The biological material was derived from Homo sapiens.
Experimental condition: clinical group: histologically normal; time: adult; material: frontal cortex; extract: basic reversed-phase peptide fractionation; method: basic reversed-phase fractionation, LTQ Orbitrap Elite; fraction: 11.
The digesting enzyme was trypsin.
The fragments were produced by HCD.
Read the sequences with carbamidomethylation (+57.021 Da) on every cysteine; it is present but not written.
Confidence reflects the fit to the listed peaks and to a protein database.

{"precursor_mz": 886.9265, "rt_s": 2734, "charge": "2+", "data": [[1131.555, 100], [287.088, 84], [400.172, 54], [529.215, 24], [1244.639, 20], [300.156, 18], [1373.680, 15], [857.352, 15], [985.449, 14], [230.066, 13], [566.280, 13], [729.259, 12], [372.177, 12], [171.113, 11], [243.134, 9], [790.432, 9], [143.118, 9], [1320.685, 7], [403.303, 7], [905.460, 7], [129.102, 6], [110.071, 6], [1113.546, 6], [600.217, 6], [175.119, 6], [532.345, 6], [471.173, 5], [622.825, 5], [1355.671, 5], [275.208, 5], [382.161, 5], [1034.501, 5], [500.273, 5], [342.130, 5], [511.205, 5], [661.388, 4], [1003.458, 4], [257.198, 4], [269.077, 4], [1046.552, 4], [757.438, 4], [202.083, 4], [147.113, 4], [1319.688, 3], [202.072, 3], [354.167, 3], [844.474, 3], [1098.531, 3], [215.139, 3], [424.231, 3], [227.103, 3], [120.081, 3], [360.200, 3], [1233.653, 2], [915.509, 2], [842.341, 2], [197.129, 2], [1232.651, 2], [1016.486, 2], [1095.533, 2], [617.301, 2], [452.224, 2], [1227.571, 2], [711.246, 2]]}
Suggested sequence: [+42.0106]-EDLELPEDEEEKKK - high, 99%
Calculated monoisotopic mass: 1771.8364 Da; Error: +1.2 ppm; Matched intensity: 73%; Bond coverage: 12 of 13; Protein match: Putative heat shock protein HSP 90-alpha A4 (HSP90AA4P, Q58FG1); Residues: 255-268; Order not fixed by the main ion series: E1-D2
Peak identities: 129.10 -> y1-H2O; 147.11 -> y1; 215.14 -> int LE-CO; 227.10 -> int PE; 243.13 -> int LE; 257.20 -> y2-H2O; 269.08 -> b2-H2O; 275.21 -> y2; 287.09 -> b2; 342.13 -> int PED; 372.18 -> a3; 382.16 -> b3-H2O; 400.17 -> b3; 403.30 -> y3; 471.17 -> int PEDE; 511.21 -> b4-H2O; 529.22 -> b4; 532.35 -> y4; 566.28 -> y9²⁺; 600.22 -> int PEDEE; 622.83 -> y10²⁺; 661.39 -> y5; 729.26 -> int PEDEEE; 790.43 -> y6; 905.46 -> y7; 1016.49 -> y8-H2O; 1034.50 -> y8; 1113.55 -> y9-H2O; 1131.56 -> y9; 1244.64 -> y10; 1355.67 -> y11-H2O; 1373.68 -> y11